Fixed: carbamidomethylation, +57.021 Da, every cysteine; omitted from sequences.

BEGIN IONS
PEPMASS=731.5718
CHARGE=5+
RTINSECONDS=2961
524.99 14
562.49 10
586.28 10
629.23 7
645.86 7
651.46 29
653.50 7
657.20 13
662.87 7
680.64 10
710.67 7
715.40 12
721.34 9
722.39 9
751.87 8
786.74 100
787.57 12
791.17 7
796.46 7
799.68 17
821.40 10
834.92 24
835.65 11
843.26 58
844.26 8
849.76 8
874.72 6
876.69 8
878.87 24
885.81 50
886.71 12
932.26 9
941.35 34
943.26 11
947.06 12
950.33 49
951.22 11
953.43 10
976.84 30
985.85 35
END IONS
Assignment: VAKYNQLLRIEDQLAETAQYHGINSFYNLNK (0.90)
Mods: none
Precursor mass error: -11.3 ppm
Backbone bonds with an ion: 7 of 30
Neutral mass: 3652.823 Da
Residues whose order the peaks leave open: V1-D12, A18-F26, Y27-K31
Assignments:
b13++: 786.74
b14++: 843.26
y15++ or b23+++: 885.81
y16++: 950.33
y17++: 985.85
y5: 651.46
y14++: 834.92
b15++: 878.87
b16++: 943.26
b15+++: 586.28
b12++: 722.39
b16+++: 629.23
b17+++: 662.87

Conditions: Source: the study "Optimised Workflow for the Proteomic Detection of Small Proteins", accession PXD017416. Organism(s): Bacillus subtilis subsp. subtilis str. 168. Sample conditions: strain: 168 trp+; material: cells (intracellular proteins); extract: Arg-C digest; method: LTQ Orbitrap Elite, CID. Fragmentation = CID. MS2 resolution: low (0.5 m/z tolerance).